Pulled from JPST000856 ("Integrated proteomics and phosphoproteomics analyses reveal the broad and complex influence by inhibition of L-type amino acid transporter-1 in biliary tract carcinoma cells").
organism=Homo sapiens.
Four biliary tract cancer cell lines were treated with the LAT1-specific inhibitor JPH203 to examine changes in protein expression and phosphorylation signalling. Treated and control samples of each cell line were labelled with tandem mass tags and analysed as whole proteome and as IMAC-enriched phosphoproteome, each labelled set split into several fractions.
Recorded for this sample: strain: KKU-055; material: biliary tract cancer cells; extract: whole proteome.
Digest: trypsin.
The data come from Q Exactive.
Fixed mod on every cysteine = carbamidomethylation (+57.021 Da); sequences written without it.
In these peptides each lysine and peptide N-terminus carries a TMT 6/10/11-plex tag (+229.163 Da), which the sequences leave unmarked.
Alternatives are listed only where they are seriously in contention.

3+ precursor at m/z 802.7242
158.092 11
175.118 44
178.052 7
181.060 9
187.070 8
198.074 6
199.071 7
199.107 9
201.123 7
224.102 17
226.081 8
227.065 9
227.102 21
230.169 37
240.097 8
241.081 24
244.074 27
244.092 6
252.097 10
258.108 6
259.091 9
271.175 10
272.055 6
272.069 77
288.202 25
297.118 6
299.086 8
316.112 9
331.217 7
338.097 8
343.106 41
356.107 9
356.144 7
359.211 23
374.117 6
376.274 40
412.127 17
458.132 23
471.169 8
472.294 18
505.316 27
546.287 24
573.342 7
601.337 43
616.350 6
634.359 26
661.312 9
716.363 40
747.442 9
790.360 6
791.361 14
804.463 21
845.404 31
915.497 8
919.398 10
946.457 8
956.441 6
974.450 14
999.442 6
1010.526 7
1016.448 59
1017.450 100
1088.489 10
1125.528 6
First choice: ELEN[Deamidated]EENQEEQGLEEK
Probability correct: 99%
Share of listed intensity explained: 35%
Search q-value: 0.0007
Protein match: Protein NOXP20 (FAM114A1, Q8IWE2)
Position in protein: 346-361
Organism: Homo sapiens
Explained peaks: 376.274 -> y1; 505.316 -> y2; 634.359 -> y3; 747.442 -> y4; 804.463 -> y5; 359.211 -> b1; 472.294 -> b2; 601.337 -> b3; 716.363 -> b4; 845.404 -> b5; 974.450 -> b6; 1088.489 -> b7; 616.350 -> y3-H2O; 915.497 -> y6-NH3; 956.441 -> b6-H2O; 331.217 -> a1; 573.342 -> a3; 946.457 -> a6; 356.107 -> internal-EN[Deamidated]E-H2O; 374.117 -> internal-EN[Deamidated]E; 230.169 -> cleaved tag